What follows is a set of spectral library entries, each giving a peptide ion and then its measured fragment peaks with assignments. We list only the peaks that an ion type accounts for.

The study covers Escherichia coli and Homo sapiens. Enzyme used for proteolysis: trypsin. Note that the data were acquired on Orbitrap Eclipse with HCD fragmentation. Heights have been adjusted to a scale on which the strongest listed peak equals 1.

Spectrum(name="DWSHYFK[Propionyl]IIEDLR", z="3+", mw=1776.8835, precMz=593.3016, data=[(110.071, 0.06, "H immonium"), (120.080, 0.12, "F immonium"), (136.075, 0.05, "Y immonium"), (159.091, 0.06, "W immonium"), (175.119, 0.15, "y1"), (225.098, 0.11, "int(SH)"), (274.118, 0.15, "a2"), (288.203, 1.00, "y2"), (302.113, 0.05, "b2"), (323.182, 0.08, "y5(2+)"), (388.161, 0.06, "int(SHY)"), (403.229, 0.19, "y3"), (501.726, 0.05, "b7-18(2+)"), (508.193, 0.04, "b4-18"), (510.732, 0.23, "b7(2+)"), (526.204, 0.14, "b4"), (532.272, 0.58, "y4"), (645.355, 0.87, "y5"), (661.273, 0.08, "a5"), (689.266, 0.26, "b5"), (758.439, 0.46, "y6"), (808.339, 0.05, "a6"), (836.334, 0.29, "b6"), (942.559, 0.06, "y7"), (1020.454, 0.44, "b7"), (1089.627, 0.06, "y8"), (1133.538, 0.19, "b8"), (1252.690, 0.07, "y9")])
Probability: 90%

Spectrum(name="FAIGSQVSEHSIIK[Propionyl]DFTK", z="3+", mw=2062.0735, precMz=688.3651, data=[(110.071, 0.16, "H immonium"), (120.081, 0.92, "F immonium"), (129.102, 0.27, "y1-18"), (147.113, 0.16, "y1"), (173.128, 0.29, "int(SI-28)"), (191.118, 0.56, "a2"), (201.123, 0.18, "int(SI)"), (219.113, 0.57, "b2"), (248.160, 0.10, "y2"), (395.229, 0.13, "y3"), (510.259, 0.14, "y4"), (680.858, 0.10, "y11(2+)"), (682.692, 0.14, "prec-17(3+)"), (694.377, 0.19, "y5"), (807.459, 0.16, "y6"), (837.938, 0.19, "y14(2+)"), (857.442, 0.16, "y15-18(2+)"), (866.449, 1.00, "y15(2+)"), (922.990, 0.54, "y16(2+)"), (958.508, 0.23, "y17(2+)"), (1007.576, 0.24, "y8"), (1144.633, 0.21, "y9"), (1360.707, 0.26, "y11")])
Probability: 90%